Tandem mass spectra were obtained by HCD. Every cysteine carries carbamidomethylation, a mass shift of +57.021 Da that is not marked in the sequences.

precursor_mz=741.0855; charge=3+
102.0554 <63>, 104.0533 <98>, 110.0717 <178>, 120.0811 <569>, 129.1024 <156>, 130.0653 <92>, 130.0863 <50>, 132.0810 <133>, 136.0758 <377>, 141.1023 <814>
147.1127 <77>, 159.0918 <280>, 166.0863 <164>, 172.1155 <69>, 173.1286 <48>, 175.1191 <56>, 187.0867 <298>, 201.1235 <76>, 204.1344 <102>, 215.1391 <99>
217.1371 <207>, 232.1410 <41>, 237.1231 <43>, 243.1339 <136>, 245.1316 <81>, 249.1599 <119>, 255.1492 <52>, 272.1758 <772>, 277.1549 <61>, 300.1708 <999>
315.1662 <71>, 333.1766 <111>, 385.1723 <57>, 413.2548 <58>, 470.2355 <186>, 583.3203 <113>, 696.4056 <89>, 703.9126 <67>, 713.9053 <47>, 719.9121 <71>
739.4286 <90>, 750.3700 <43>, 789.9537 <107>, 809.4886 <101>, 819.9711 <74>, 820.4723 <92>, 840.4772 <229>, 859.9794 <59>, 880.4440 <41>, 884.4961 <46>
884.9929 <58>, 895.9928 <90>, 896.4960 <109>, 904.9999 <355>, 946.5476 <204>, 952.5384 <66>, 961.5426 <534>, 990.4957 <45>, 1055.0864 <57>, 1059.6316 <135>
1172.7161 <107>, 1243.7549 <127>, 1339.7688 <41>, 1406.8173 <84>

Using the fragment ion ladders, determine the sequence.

Precursor m/z 741.0855 at 3+ works out to 2220.235 Da neutral mass.

From the C-terminus, the y series, with water plus one proton (19.018) as its origin:
y1 147.1127: +128.0949 = K
y2 204.1344: +57.0217 = G
y3 333.1766: +129.0422 = E
y4 470.2355: +137.0589 = H
y5 583.3203: +113.0848 = L/I
y6 696.4056: +113.0853 = L/I
y7 809.4886: +113.0830 = L/I
y8 946.5476: +137.0590 = H
y9 1059.6316: +113.0840 = L/I
y10 1172.7161: +113.0845 = L/I
y11 1243.7549: +71.0388 = A
y12 1406.8173: +163.0624 = Y
Last y ion to MH+: 814.42 = a stretch that the mass alone does not identify

b ladder from the N-terminus, baseline proton = 1.007:
b2 300.1708: +299.1635 = a gap (could be L/I + W, in either order)
b3 413.2548: +113.0840 = L/I

From b 413.2548, y 1406.8173 and the neutral mass: 402.18 = a stretch that the mass alone does not identify

These steps get as far as <299.1635>L<402.18>YALLHLLLHEGK, leaving the gaps open. I and L are not distinguished.

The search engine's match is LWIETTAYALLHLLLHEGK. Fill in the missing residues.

- LW: calculated 299.163, observed 299.1635
- ETTA: calculated 402.175, observed 402.18
Calculated mass 2220.231 Da; observed 2220.235 Da.

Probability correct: 99%
Labelled peaks:
- immonium E, 102.0554
- immonium H, 110.0717
- y1-H2O, 129.1024
- y1-NH3, 130.0863
- immonium Y, 136.0758
- y1, 147.1127
- immonium W, 159.0918
- y2, 204.1344
- int(IE-CO), 215.1391
- int(IE), 243.1339
- a2, 272.1758
- b2, 300.1708
- y3-H2O, 315.1662
- y3, 333.1766
- b3, 413.2548
- y4, 470.2355
- y5, 583.3203
- y6, 696.4056
- y12²⁺, 703.9126
- y13²⁺, 739.4286
- y14²⁺, 789.9537
- y7, 809.4886
- b14²⁺, 819.9711
- b14²⁺ M+1, 820.4723
- y15²⁺, 840.4772
- y16-H2O²⁺, 895.9928
- y16-H2O²⁺ M+1, 896.4960
- y16²⁺, 904.9999
- y8, 946.5476
- y17-H2O²⁺, 952.5384
- y17²⁺, 961.5426
- y9, 1059.6316
- y10, 1172.7161
- y11, 1243.7549
- y12, 1406.8173